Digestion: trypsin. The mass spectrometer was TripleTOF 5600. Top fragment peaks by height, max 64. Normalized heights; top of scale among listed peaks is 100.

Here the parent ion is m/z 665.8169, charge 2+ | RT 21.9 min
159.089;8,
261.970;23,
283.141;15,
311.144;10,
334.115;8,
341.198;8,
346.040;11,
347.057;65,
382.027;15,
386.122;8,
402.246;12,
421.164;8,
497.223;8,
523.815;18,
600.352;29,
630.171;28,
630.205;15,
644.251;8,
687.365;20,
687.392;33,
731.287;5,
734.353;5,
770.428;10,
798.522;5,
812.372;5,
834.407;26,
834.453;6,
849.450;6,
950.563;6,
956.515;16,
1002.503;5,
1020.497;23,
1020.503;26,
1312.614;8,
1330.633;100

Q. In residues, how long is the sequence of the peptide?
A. It has 10 residues.

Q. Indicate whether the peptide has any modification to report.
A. Yes, modified as follows: oxidation on M4.

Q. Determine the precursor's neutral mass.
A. 1329.619 Da, from (m/z − 1.00728) × 2.

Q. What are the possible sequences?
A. FYWM[+15.9949]SPTQVR
Posterior probability: 99%

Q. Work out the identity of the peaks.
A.
402.246  y3 +QVR
600.352  y5 +PT
687.365  y6 +S
834.407  y7 +M[+15.9949]
1020.497  y8 +W
311.144  b2 +FY
497.223  b3 +W
644.251  b4 +M[+15.9949]
731.287  b5 +S
283.141  a2
1330.633  precursor

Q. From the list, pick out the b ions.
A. b2, b3, b4 and b5.